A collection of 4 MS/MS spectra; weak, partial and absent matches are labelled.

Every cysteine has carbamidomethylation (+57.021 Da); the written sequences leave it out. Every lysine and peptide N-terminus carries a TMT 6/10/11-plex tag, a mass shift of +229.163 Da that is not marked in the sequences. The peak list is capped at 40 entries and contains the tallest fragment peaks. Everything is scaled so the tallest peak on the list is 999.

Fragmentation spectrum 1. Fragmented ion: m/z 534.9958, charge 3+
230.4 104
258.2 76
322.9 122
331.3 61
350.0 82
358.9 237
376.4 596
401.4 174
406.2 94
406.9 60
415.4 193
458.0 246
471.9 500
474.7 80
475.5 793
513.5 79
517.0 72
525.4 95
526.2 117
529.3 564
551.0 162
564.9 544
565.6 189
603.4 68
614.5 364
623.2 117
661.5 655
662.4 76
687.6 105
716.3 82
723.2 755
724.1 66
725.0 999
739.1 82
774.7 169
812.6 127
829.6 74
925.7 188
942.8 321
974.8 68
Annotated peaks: 475.5 = y2 | 661.5 = y3 | 376.4 = y1 | 529.3 = precursor-H2O+++ | 564.9 = b7++ | 471.9 = b6++ | 614.5 = b8++ | 942.8 = b6 | 358.9 = b4++ | 415.4 = b5++ | 774.7 = y4 | 812.6 = b5-NH3 | 623.2 = y8++ | 350.0 = b4-H2O++ | 662.4 = y3 iso1 | 258.2 = b2++ | 829.6 = b5 | 974.8 = y6
Match: ERNSLLWVK
P(correct): 0.50
Other contenders: ERNSILWVK 0.50
Mass alone cannot separate the I and L versions.

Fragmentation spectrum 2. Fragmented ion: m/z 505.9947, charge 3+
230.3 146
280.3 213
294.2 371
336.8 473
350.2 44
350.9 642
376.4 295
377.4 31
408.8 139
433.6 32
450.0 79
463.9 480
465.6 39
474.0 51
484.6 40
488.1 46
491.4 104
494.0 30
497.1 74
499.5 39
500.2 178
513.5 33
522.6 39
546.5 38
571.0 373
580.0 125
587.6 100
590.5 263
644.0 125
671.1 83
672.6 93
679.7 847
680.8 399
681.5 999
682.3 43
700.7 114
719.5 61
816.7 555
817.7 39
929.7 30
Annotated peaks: 350.9 = b2++ | 816.7 = y5 | 463.9 = b4++ | 571.0 = b6++ | 294.2 = b1++ | 376.4 = y1 | 590.5 = y3 | 500.2 = precursor-H2O+++ | 408.8 = y5++ | 700.7 = b2 | 491.4 = y2 | 587.6 = b1 | 672.6 = a2 | 719.5 = y4 | 817.7 = y5 iso1 | 465.6 = y6++ | 513.5 = b5++ | 377.4 = y1 iso1 | 929.7 = y6
Match: KIPEVDK
P(correct): 0.99
Other contenders: -
Modified residues: only the fixed ones | Chemical formula: C61[13C]12H125N12[15N]3O18 | Precursor mass error: -1.2 ppm | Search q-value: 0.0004 | Order taken from the database: none

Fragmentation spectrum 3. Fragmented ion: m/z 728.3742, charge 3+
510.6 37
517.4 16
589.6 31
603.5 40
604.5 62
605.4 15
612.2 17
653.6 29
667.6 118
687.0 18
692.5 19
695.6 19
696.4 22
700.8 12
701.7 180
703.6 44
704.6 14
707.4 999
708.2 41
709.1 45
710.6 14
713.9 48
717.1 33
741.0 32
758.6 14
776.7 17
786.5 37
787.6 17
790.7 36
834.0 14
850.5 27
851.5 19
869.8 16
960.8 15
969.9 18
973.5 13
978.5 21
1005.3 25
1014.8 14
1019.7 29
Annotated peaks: 667.6 = b9++ | 604.5 = y6 | 603.5 = b8++ | 786.5 = b5-H2O | 510.6 = b7++ | 790.7 = b11++ | 1019.7 = b7 | 850.5 = y8 | 1005.3 = b16++ | 978.5 = y9 | 851.5 = y8 iso1 | 787.6 = b5-H2O iso1 | 605.4 = y6 iso1
Match: RDTTTTNWQM[+15.9949]VSATVAR
P(correct): 0.99
Other contenders: -
Modified residues: oxidation on M10 | Chemical formula: C88[13C]4H152N27[15N]O31S | Precursor mass error: +0.2 ppm | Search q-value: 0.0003 | Order taken from the database: R1-N7, M10-V11, S12-A16

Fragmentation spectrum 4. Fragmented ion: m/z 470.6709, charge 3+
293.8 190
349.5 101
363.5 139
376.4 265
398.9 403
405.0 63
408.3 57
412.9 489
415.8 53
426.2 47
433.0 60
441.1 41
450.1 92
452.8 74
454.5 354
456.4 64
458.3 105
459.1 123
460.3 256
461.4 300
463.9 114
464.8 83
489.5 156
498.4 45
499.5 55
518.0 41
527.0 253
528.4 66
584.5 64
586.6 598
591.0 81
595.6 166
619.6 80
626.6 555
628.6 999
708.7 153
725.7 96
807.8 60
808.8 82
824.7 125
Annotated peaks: 586.6 = y3 | 412.9 = b5++ | 461.4 = b6++ | 376.4 = y1 | 293.8 = y3++ | 595.6 = b3-NH3 | 489.5 = y2 | 708.7 = b4-NH3 | 363.5 = b4++ | 824.7 = b5 | 725.7 = b4 | 456.4 = y6++ | 807.8 = b5-NH3 | 499.5 = b2 | 518.0 = b7++
Match: LRIIVPLK
P(correct): 0.95
Other contenders: -
Modified residues: only the fixed ones | Chemical formula: C62[13C]8H126N14[15N]2O13 | Precursor mass error: +0.7 ppm | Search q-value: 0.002 | Order taken from the database: L1-R2

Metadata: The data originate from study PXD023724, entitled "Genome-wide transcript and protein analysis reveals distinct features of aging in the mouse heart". Species: Mus musculus. Whole hearts lysed in SDS buffer, reduced/alkylated, methanol/chloroform precipitated, Lys-C/trypsin digested, TMT 10-plex labelled, basic reversed-phase fractionated into 24 fractions, LC-MS/MS on Orbitrap Fusion. Protease used: trypsin. The mass spectrometer used was Orbitrap Fusion, with CID as the fragmentation method. Expect fragment mass errors of up to 0.5 m/z.